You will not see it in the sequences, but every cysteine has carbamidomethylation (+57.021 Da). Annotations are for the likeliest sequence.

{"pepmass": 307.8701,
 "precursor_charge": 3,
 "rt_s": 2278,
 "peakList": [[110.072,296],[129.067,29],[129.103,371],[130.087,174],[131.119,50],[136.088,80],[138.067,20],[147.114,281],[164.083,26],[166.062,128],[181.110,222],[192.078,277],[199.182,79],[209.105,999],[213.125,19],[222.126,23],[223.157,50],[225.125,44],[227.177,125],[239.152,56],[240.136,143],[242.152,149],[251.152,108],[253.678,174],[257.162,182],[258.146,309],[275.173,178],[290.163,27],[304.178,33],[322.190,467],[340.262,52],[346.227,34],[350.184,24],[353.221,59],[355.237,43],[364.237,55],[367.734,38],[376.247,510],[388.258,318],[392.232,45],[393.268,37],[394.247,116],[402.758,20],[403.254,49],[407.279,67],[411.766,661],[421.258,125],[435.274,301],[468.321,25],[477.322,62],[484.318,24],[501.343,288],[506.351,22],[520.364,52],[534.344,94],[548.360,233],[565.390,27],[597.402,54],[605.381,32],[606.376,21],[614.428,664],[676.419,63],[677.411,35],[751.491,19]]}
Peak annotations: 147.114: y1, 275.173: y2, 388.258: y3, 501.343: y4, 614.428: y5, 751.491: y6, 376.247: y6(2+), 411.766: y7(2+), 421.258: b4, 534.344: b5, 129.103: y1-H2O, 130.087: y1-NH3, 257.162: y2-H2O, 258.146: y2-NH3, 484.318: y4-NH3, 597.402: y5-NH3, 367.734: y6-NH3(2+), 403.254: y7-NH3(2+), 290.163: b3-H2O, 506.351: a5, 181.110: int. AH-CO, 199.182: int. LL-CO, 209.105: int. AH, 223.157: int. HL-CO, 227.177: int. LL, 242.152: int. LQ, 251.152: int. HL, 322.190: int. AHL, 340.262: int. LLL, 355.237: int. LLQ, 364.237: int. HLL, 435.274: int. AHLL, 468.321: int. LLLQ, 477.322: int. HLLL, 110.072: imm H
Candidate: VAHLLLQK 0.99
Chemical formula: C43H76N12O10 | Monoisotopic mass: 920.5807 Da | Precursor error: +8.4 ppm | Matched intensity: 79% | Bond coverage: 7 of 7 | Precursor neutral mass: 920.588 Da

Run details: Origin (species): Homo sapiens. Protein cleavage by trypsin. Precursors were fragmented using HCD.